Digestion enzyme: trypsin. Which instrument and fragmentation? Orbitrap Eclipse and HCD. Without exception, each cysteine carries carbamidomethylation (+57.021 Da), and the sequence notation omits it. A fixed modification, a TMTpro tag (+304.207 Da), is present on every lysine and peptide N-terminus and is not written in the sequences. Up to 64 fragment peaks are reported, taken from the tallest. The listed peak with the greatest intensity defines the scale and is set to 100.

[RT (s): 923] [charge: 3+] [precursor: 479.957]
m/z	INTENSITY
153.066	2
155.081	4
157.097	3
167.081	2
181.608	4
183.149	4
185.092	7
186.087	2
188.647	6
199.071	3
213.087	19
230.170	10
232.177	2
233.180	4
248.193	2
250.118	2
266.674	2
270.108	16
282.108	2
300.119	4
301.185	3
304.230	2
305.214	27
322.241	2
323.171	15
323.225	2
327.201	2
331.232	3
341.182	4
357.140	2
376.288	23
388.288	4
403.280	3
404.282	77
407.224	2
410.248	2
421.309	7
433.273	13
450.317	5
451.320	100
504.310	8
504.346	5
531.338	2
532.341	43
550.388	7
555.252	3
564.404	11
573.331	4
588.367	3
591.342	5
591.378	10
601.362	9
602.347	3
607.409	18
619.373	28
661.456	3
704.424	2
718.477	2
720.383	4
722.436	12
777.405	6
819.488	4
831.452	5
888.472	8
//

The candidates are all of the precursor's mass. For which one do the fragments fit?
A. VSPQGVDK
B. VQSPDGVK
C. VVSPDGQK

VQSPDGVK (B). The b and y ions that match come to 4 for A, 11 for B and 2 for C.

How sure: high
Labelled peaks:
451.320	y1
550.388	y2
607.409	y3
722.436	y4
819.488	y5
410.248	y5^2
404.282	b1
532.341	b2
619.373	b3
831.452	b5
888.472	b6
704.424	y4-H2O
601.362	b3-H2O
602.347	b3-NH3
376.288	a1
504.346	a2
591.378	a3
157.097	internal GV
167.081	internal SP-H2O
185.092	internal SP
213.087	internal PD
270.108	internal PDG
282.108	internal SPD-H2O
300.119	internal SPD
357.140	internal SPDG
305.214	cleaved tag